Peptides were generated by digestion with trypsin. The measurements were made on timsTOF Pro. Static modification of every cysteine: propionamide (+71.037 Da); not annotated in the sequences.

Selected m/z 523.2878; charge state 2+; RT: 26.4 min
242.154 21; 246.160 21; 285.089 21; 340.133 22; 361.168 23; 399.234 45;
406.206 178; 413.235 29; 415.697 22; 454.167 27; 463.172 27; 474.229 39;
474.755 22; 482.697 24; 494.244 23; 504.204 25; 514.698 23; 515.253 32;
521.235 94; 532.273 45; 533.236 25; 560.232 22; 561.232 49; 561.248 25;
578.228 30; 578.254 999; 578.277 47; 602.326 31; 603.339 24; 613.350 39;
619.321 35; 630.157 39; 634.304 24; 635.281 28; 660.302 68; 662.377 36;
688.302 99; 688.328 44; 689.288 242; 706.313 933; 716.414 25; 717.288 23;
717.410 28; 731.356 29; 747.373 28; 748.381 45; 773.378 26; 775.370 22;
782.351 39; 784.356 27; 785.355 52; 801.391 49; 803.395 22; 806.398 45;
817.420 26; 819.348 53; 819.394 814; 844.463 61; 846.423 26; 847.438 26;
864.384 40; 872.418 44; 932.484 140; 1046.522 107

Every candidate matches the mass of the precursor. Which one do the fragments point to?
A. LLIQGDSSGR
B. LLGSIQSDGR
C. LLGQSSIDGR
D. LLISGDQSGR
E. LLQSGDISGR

Best fit: A
Ion matches (b and y): 6 for A, 2 for B, 3 for C, 3 for D and 2 for E.

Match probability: 99%
Matched peaks: 406.206 -> y4, 504.204 -> y5-NH3, 521.235 -> y5, 561.232 -> y6-NH3, 578.254 -> y6, 688.302 -> y7-H2O, 689.288 -> y7-NH3, 706.313 -> y7, 801.391 -> y8-H2O, 819.394 -> y8, 932.484 -> y9